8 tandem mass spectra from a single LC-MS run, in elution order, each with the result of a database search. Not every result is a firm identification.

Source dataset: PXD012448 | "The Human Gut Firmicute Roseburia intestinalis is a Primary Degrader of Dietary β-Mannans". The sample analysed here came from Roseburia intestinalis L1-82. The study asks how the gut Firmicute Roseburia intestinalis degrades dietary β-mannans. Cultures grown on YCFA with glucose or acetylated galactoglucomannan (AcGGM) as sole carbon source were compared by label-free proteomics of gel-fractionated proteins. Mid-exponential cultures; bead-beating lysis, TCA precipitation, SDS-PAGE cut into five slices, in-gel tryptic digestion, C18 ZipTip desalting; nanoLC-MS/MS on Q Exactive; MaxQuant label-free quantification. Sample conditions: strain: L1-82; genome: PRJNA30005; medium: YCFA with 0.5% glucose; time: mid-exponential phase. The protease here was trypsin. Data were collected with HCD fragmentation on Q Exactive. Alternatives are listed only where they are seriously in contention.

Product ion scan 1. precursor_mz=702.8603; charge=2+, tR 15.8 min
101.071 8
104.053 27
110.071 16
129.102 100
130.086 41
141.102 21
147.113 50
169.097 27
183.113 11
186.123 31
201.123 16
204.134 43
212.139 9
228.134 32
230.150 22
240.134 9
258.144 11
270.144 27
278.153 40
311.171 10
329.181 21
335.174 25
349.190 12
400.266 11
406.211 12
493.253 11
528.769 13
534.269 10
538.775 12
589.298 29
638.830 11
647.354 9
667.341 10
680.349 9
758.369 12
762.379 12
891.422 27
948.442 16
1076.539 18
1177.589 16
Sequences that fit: {"AGVTK(+57.02)EDINAAMK": "65%", "AGVTKE(+57.02)DINAAMK": "10%"}
These differ only in where the modification sits.
Precursor neutral mass: 1403.706 Da
Annotation, taking the likeliest candidate:
101.071 8 a2
104.053 27 imm(M)
110.071 16 ?
129.102 100 y1-H2O
130.086 41 y1-NH3
141.102 21 ?
147.113 50 y1
169.097 27 ?
183.113 11 internal VT-H2O
186.123 31 ?
201.123 16 internal VT
204.134 43 ?
212.139 9 ?
228.134 32 b3
230.150 22 ?
240.134 9 internal GVT-H2O
258.144 11 internal GVT
270.144 27 ?
278.153 40 y2
311.171 10 b4-H2O
329.181 21 b4
335.174 25 ?
349.190 12 y3
400.266 11 ?
406.211 12 ?
493.253 11 b9^2
528.769 13 b10^2
534.269 10 y5
538.775 12 y9^2
589.298 29 y10^2
638.830 11 y11^2
647.354 9 y6
667.341 10 y12^2
680.349 9 ?
758.369 12 b7
762.379 12 y7
891.422 27 y8
948.442 16 ?
1076.539 18 y9
1177.589 16 y10

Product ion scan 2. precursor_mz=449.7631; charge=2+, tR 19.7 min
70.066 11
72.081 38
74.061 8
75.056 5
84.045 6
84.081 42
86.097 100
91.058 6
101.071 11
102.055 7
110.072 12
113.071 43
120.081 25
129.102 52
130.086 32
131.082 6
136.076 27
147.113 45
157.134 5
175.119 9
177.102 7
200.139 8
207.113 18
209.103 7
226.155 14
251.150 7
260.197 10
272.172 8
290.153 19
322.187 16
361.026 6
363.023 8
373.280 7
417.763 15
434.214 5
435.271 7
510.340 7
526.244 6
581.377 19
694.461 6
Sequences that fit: {"(+57.02)-M(+15.99)LAHLLK": "90%"}
Modified residues: carbamidomethylation on the N-terminus and oxidation on M1; Elemental formula: C40H71N11O10S; Cleavages seen: 6 of 6; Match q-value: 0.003; Organism: Roseburia intestinalis; Precursor neutral mass: 897.512 Da; Order taken from the database: none
Annotation:
70.066 11 ?
72.081 38 ?
74.061 8 ?
75.056 5 ?
84.045 6 ?
84.081 42 imm(K-NH3)
86.097 100 imm(L/I)
91.058 6 ?
101.071 11 ?
102.055 7 ?
110.072 12 imm(H)
113.071 43 ?
120.081 25 ?
129.102 52 y1-H2O
130.086 32 y1-NH3
131.082 6 ?
136.076 27 ?
147.113 45 y1
157.134 5 ?
175.119 9 ?
177.102 7 ?
200.139 8 ?
207.113 18 ?
209.103 7 ?
226.155 14 ?
251.150 7 ?
260.197 10 y2
272.172 8 ?
290.153 19 a2
322.187 16 internal LAH
361.026 6 ?
363.023 8 ?
373.280 7 y3
417.763 15 p-CH4SO^2
434.214 5 ?
435.271 7 internal LAHL
510.340 7 y4
526.244 6 b4
581.377 19 y5
694.461 6 y6

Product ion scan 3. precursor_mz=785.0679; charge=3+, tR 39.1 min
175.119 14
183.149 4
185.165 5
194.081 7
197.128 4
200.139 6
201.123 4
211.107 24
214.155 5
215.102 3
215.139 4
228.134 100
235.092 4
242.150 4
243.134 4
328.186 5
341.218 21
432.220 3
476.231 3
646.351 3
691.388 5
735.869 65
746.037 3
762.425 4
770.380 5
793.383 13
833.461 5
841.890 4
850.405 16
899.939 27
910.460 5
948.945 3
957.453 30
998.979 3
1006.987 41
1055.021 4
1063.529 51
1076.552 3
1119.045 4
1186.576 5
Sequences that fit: {"VQIVDVNN(+0.98)GARFETYTIAGER": "99%"}
Modified residues: deamidation on N8; Elemental formula: C102H161N29O35; Cleavages seen: 12 of 20; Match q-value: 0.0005; Organism: Roseburia intestinalis; Precursor neutral mass: 2352.182 Da; Order taken from the database: V1-Q2, G9-R11, F12-E13, T14-Y15, T16-I17, A18-E20
Annotation:
175.119 14 y1
183.149 4 ?
185.165 5 ?
194.081 7 ?
197.128 4 internal TI-H2O
200.139 6 a2
201.123 4 ?
211.107 24 b2-NH3
214.155 5 internal QI-CO
215.102 3 internal VD
215.139 4 internal TI
228.134 100 b2
235.092 4 ?
242.150 4 internal QI
243.134 4 ?
328.186 5 internal IVD
341.218 21 b3
432.220 3 y4
476.231 3 ?
646.351 3 y6
691.388 5 ?
735.869 65 y13^2
746.037 3 ?
762.425 4 ?
770.380 5 ?
793.383 13 y14^2
833.461 5 ?
841.890 4 y15-NH3^2
850.405 16 y15^2
899.939 27 y16^2
910.460 5 y8
948.945 3 y17-NH3^2
957.453 30 y17^2
998.979 3 ?
1006.987 41 y18^2
1055.021 4 y19-NH3^2
1063.529 51 y19^2
1076.552 3 ?
1119.045 4 y20-NH3^2
1186.576 5 y10

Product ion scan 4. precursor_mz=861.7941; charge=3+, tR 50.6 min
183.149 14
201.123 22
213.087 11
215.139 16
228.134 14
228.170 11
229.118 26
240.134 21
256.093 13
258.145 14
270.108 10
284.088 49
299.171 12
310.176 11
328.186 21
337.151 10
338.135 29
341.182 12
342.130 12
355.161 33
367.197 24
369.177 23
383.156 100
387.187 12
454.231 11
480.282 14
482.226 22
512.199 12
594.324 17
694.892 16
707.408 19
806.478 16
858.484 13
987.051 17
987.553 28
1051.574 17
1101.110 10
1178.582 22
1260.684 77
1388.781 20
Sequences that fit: {"N(-17.03)GEVVEGTVIDVKPDEIVLNIGYK": "70%"}
Precursor neutral mass: 2582.360 Da
Annotation:
183.149 14 ?
201.123 22 internal TV
213.087 11 internal PD
215.139 16 ?
228.134 14 internal LN
228.170 11 internal VK
229.118 26 internal EV
240.134 21 internal GTV-H2O
256.093 13 a3
258.145 14 internal GTV
270.108 10 ?
284.088 49 b3
299.171 12 ?
310.176 11 y2
328.186 21 internal EVV
337.151 10 ?
338.135 29 ?
341.182 12 internal KPD
342.130 12 internal PDE
355.161 33 a4
367.197 24 y3
369.177 23 ?
383.156 100 b4
387.187 12 internal VEGT
454.231 11 a5
480.282 14 y4
482.226 22 b5
512.199 12 ?
594.324 17 y5
694.892 16 y12^2
707.408 19 y6
806.478 16 y7
858.484 13 y15^2
987.051 17 y18^2
987.553 28 y18^2 13C
1051.574 17 y19^2
1101.110 10 y20^2
1178.582 22 ?
1260.684 77 y11
1388.781 20 y12

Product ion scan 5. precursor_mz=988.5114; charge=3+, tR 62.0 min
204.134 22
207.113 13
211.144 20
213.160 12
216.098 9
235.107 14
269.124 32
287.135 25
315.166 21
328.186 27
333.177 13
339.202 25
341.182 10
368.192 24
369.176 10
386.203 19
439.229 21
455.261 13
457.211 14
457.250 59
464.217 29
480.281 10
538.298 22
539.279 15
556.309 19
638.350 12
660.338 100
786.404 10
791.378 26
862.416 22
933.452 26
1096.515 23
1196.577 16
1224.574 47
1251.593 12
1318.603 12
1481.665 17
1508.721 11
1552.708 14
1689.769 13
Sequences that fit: {"ANTVAVVSDGSAVLGLGNIGAYAAMPVMEGK at M+1": "90%"}
Modified residues: none; Elemental formula: C128H212N34O42S2; Cleavages seen: 13 of 30; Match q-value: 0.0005; Precursor neutral mass: 2962.512 Da (M+1 peak); Order taken from the database: A1-T3, A5-V6, V7-L16, G17-I19, G20-A21, P26-V27, G30-K31
Annotation:
204.134 22 y2
207.113 13 internal AY-CO
211.144 20 ?
213.160 12 internal VL
216.098 9 internal NT
235.107 14 internal AY
269.124 32 b3-H2O
287.135 25 b3
315.166 21 y3-H2O
328.186 27 ?
333.177 13 y3
339.202 25 ?
341.182 10 ?
368.192 24 b4-H2O
369.176 10 b4-NH3
386.203 19 b4
439.229 21 b5-H2O
455.261 13 ?
457.211 14 internal PVME
457.250 59 ?
464.217 29 y4
480.281 10 ?
538.298 22 b6-H2O
539.279 15 b6-NH3
556.309 19 b6
638.350 12 b7-NH3
660.338 100 y6
786.404 10 ?
791.378 26 y7
862.416 22 y8
933.452 26 y9
1096.515 23 y10
1196.577 16 ?
1224.574 47 y12
1251.593 12 ?
1318.603 12 ?
1481.665 17 ?
1508.721 11 y15
1552.708 14 ?
1689.769 13 ?

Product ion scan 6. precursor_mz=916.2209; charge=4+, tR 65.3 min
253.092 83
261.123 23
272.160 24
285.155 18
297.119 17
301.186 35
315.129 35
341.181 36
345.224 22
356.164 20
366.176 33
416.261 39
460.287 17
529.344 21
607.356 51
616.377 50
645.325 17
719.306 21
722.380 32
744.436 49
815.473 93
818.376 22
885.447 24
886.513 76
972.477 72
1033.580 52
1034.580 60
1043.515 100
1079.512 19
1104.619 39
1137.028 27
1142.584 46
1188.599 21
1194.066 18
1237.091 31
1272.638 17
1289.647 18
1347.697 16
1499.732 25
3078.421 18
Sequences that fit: {"DHITDHVKEITPYLEEKLDELVASYDFLTAR at M+1": "90%"}
Modified residues: none; Elemental formula: C165H254N40O54; Cleavages seen: 14 of 30; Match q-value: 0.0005; Organism: Roseburia intestinalis; Precursor neutral mass: 3660.854 Da (M+1 peak); Order taken from the database: D1-H2, T4-H6, K8-I10, P12-L18, D19-L21, L28-R31
Annotation:
253.092 83 b2
261.123 23 internal PY
272.160 24 ?
285.155 18 ?
297.119 17 ?
301.186 35 ?
315.129 35 ?
341.181 36 ?
345.224 22 ?
356.164 20 ?
366.176 33 b3
416.261 39 ?
460.287 17 y4
529.344 21 ?
607.356 51 y5
616.377 50 ?
645.325 17 b11^2
719.306 21 b6
722.380 32 y6
744.436 49 ?
815.473 93 ?
818.376 22 b7
885.447 24 y7
886.513 76 ?
972.477 72 y8
1033.580 52 ?
1034.580 60 ?
1043.515 100 y9
1079.512 19 ?
1104.619 39 ?
1137.028 27 ?
1142.584 46 y10
1188.599 21 b10
1194.066 18 ?
1237.091 31 ?
1272.638 17 ?
1289.647 18 b11
1347.697 16 ?
1499.732 25 y13
3078.421 18 ?

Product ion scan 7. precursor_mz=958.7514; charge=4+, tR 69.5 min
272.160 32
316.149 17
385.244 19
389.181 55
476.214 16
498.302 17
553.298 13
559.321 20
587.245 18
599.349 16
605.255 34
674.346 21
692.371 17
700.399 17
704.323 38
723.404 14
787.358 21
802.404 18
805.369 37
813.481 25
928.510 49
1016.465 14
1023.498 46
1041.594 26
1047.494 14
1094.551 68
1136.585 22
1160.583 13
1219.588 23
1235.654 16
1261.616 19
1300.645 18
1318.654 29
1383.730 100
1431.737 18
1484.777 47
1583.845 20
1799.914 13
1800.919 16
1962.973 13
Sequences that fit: {"GTIIGEGITFDDVLLVPQYSEVTPNMIDLTTHLTK at M+1": "99%"}
Modified residues: none; Elemental formula: C172H276N40O56S; Cleavages seen: 17 of 34; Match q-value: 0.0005; Organism: Roseburia intestinalis; Precursor neutral mass: 3830.976 Da (M+1 peak); Order taken from the database: G1-I3, G5-D12, L15-V16, P17-Q18, S20-E21, P24-M26, H32-K35
Annotation:
272.160 32 b3
316.149 17 internal SEV
385.244 19 b4
389.181 55 internal PQY
476.214 16 internal PQYS
498.302 17 y4
553.298 13 b6-H2O
559.321 20 ?
587.245 18 ?
599.349 16 y5
605.255 34 internal PQYSE
674.346 21 ?
692.371 17 y12^2
700.399 17 y6
704.323 38 internal PQYSEV
723.404 14 b8-H2O
787.358 21 ?
802.404 18 ?
805.369 37 ?
813.481 25 y7
928.510 49 y8
1016.465 14 ?
1023.498 46 ?
1041.594 26 y9
1047.494 14 ?
1094.551 68 y19^2
1136.585 22 ?
1160.583 13 ?
1219.588 23 b12
1235.654 16 ?
1261.616 19 ?
1300.645 18 b13-H2O
1318.654 29 b13
1383.730 100 y12
1431.737 18 b14
1484.777 47 y13
1583.845 20 y14
1799.914 13 y16
1800.919 16 y16 13C
1962.973 13 y17

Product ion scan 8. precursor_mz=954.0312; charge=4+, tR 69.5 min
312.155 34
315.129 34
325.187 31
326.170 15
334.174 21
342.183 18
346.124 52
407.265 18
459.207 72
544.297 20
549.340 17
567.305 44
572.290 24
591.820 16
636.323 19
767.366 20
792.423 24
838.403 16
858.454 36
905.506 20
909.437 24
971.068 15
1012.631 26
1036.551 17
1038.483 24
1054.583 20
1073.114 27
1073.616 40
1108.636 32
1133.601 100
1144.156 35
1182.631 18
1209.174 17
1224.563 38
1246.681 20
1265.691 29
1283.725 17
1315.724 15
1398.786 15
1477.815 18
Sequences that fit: {"ISEEIGKTPVQVNEAAGFVVNRILIPMINEAAFIK at M+2": "90%", "ISEEIGKTPVQVN(+0.98)EAAGFVVNRILIPMINEAAFIK at M+1": "5%"}
Either deamidation, or the instrument picked a heavier isotope.
Modified residues: none; Elemental formula: C173H284N44O50S; Cleavages seen: 17 of 34; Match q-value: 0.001; Precursor neutral mass: 3812.096 Da (M+2 peak); Order taken from the database: I1-E4, G6-T8, P9-V10, N13-E14, G17-F18, V19-L24, N29-E30, F33-K35
Annotation, taking the likeliest candidate:
312.155 34 b3-H2O
315.129 34 internal NEA
325.187 31 internal PVQ
326.170 15 ?
334.174 21 ?
342.183 18 internal IPM
346.124 52 internal SEE
407.265 18 y3
459.207 72 b4
544.297 20 a5
549.340 17 y5
567.305 44 y10^2
572.290 24 b5
591.820 16 b11^2
636.323 19 ?
767.366 20 ?
792.423 24 y7
838.403 16 ?
858.454 36 b8
905.506 20 y8
909.437 24 ?
971.068 15 y17^2
1012.631 26 ?
1036.551 17 y9
1038.483 24 ?
1054.583 20 b10
1073.114 27 y19^2
1073.616 40 y19^2 13C
1108.636 32 y20^2
1133.601 100 y10
1144.156 35 y21^2
1182.631 18 b11
1209.174 17 ?
1224.563 38 ?
1246.681 20 y11
1265.691 29 y23^2
1283.725 17 ?
1315.724 15 ?
1398.786 15 ?
1477.815 18 ?